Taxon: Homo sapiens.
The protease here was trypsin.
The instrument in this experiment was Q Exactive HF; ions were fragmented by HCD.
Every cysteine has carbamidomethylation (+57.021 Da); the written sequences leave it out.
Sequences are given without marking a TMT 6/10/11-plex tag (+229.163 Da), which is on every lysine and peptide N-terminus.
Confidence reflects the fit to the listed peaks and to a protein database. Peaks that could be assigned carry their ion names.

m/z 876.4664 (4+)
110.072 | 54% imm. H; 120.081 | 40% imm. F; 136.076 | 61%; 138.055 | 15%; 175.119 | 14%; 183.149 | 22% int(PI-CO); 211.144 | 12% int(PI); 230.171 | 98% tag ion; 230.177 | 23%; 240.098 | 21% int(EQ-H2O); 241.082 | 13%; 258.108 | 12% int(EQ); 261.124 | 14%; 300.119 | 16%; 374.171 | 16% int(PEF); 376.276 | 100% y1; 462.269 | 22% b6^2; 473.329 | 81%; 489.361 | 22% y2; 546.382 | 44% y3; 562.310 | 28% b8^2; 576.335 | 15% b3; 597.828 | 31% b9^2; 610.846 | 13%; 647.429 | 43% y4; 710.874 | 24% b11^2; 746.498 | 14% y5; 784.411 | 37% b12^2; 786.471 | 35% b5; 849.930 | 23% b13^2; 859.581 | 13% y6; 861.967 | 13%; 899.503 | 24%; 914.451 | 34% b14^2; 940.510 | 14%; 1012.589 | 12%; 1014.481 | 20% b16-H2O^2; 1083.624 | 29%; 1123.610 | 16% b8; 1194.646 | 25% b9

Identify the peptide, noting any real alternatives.
QFAPIHAEAPEFMEMSVEQEILVTGIK
Assignment confidence: firm